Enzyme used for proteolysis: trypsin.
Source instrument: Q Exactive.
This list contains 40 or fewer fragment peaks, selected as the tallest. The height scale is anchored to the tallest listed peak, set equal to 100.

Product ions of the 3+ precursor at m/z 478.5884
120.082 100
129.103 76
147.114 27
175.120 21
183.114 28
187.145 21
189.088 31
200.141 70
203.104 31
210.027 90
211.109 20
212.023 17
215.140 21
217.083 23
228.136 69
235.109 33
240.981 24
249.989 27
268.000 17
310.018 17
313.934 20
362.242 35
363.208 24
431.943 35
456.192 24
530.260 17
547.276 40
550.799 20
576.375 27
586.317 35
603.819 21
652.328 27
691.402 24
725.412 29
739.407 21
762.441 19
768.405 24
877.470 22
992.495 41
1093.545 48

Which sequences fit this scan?
INLTDDADTISKK
Chance of being right: 99%
Lower-ranked matches: none

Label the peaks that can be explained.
{"y1": 147.114, "y3": 362.242, "y5": 576.375, "y6": 691.402, "y7": 762.441, "y8": 877.470, "y9": 992.495, "y10": 1093.545, "y10^2": 547.276, "y11^2": 603.819, "b2": 228.136, "y1-H2O": 129.103, "y12-NH3^2": 652.328, "b2-NH3": 211.109, "a2": 200.141}

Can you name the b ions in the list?
b2.

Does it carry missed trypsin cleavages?
1 found, after K12.

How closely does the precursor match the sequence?
A theoretical m/z of 478.5876 puts the error at +1.7 ppm.